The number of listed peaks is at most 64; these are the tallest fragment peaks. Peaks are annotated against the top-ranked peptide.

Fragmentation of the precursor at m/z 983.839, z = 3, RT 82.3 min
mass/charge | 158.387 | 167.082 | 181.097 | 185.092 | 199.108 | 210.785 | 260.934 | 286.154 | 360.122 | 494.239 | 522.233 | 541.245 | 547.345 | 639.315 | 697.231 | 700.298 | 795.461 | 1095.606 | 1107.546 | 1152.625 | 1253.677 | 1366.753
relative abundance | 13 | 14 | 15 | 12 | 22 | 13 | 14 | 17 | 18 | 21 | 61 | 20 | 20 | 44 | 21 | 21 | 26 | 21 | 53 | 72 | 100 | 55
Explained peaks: 167.082 = internal PS-H2O | 185.092 = internal PS | 199.108 = a2 | 360.122 = internal DPM(ox) | 547.345 = y5 | 639.315 = b6-H2O | 795.461 = y7 | 1095.606 = y10 | 1107.546 = b10-H2O | 1152.625 = y11 | 1253.677 = y12 | 1366.753 = y13
First choice: EPPSFVQKPDPM(ox)DVLTGSNVTFTSIVK
Reliability: 60%
Measured neutral mass: 2948.495 Da

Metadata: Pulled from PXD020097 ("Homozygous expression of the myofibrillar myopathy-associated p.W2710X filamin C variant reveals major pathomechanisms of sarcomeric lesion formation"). Species: Mus musculus. Conditions of this sample: material: soleus muscle fiber sarcoplasm, laser-microdissected; extract: tryptic digest. The digestion used trypsin. Acquisition was done on Q Exactive.